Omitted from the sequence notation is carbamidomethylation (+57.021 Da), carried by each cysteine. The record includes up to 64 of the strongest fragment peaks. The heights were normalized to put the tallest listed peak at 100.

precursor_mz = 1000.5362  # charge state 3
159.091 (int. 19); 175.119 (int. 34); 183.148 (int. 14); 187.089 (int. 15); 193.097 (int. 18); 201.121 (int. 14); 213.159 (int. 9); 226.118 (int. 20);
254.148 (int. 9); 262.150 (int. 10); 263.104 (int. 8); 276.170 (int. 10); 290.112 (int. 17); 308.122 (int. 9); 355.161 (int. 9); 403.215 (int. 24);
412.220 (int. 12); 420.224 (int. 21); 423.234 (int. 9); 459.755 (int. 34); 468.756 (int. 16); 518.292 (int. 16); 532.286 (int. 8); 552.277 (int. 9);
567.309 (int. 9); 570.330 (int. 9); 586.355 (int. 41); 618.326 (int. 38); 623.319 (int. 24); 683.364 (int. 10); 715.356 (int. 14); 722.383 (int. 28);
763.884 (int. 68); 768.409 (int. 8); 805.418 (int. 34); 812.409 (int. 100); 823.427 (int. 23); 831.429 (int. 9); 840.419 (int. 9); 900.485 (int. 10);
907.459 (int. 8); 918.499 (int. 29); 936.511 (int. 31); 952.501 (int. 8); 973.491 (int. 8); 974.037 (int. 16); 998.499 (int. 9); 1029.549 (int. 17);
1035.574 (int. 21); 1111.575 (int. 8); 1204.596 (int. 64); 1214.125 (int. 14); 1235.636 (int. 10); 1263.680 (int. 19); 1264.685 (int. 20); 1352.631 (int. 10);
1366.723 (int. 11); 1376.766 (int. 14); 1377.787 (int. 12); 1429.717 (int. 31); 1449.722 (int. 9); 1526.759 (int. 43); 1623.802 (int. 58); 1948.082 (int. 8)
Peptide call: HTALEAVTIVLDLPPPQPGSMAGLTSIDR (90%)
Modified residues: none; Chemical formula: C132H219N35O42S; Theoretical neutral mass: 2998.5798 Da; Mass error: +2.3 ppm; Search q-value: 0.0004
Labelled peaks: 175.119 [y1], 201.121 [internal VT], 213.159 [internal IV], 226.118 [internal PQ], 403.215 [b8-H2O++], 412.220 [b8++], 420.224 [internal PPPQ], 423.234 [b4], 459.755 [b9-H2O++], 468.756 [b9++], 518.292 [b10++], 552.277 [b5], 623.319 [b6], 715.356 [y14++], 722.383 [b7], 763.884 [y15++], 805.418 [b8-H2O], 812.409 [y16++], 823.427 [b8], 918.499 [b9-H2O], 936.511 [b9], 1035.574 [b10], 1111.575 [b22-NH3++], 1204.596 [y12], 1263.680 [b12], 1264.685 [b12 isotope], 1376.766 [b13], 1429.717 [y14], 1526.759 [y15], 1623.802 [y16]

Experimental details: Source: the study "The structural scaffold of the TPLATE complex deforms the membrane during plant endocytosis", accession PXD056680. The sample derives from Arabidopsis thaliana. Purified TPLATE complex crosslinked with DSSO in solution, reduced, alkylated, Trypsin/LysC digested; nanoLC on 50 cm μPAC C18 column, Orbitrap Fusion Lumos data-dependent acquisition with stepped HCD. Cleavage enzyme: trypsin.